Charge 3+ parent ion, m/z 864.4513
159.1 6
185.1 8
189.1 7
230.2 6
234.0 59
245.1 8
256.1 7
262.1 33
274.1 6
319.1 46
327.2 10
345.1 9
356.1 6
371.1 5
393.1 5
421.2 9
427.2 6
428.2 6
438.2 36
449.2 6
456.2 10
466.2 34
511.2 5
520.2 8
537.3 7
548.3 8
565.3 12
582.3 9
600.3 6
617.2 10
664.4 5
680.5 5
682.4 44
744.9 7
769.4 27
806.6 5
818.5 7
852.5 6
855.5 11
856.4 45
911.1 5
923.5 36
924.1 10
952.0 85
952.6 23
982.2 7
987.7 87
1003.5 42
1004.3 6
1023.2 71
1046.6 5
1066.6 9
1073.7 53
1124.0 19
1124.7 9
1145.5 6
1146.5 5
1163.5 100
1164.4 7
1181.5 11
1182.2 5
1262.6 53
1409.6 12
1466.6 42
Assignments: 185.1 is y(1), 806.6 is y(8), 1066.6 is y(10), 617.2 is y(11)^2, 744.9 is y(13)^2, 818.5 is y(14)^2, 923.5 is y(16)^2, 952.0 is y(17)^2, 987.7 is y(18)^2, 1023.2 is y(19)^2, 682.4 is y(19)^3, 1073.7 is y(20)^2, 1124.0 is y(21)^2, 1181.5 is y(22)^2, 159.1 is b(2), 230.2 is b(3), 345.1 is b(4), 680.5 is b(14)^2, 327.2 is b(4)-H2O, 428.2 is b(5)-H2O, 600.3 is b(7)-H2O
Proposed peptide: TGADTTAAGPLFQQR(+10.01)PYPSPGAVLR(+10.01)
Posterior probability: 0.98
Lower-ranked matches: none in contention
Formula: C102[13C]12H179N25[15N]8O35 | Theoretical neutral mass: 2590.3407 Da | Precursor mass error: -3.3 ppm | Matched intensity: 40% | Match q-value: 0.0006 | From protein: Polyglutamine-binding protein 1 (PQBP1, O60828) | Residues: 229-253

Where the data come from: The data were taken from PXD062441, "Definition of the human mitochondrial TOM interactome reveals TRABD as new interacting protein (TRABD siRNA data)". Origin (species): Homo sapiens. The digest was prepared with trypsin. MS/MS on Orbitrap Ascend, fragmentation by HCD. Fragment masses are of low resolution, good to about 0.5 m/z.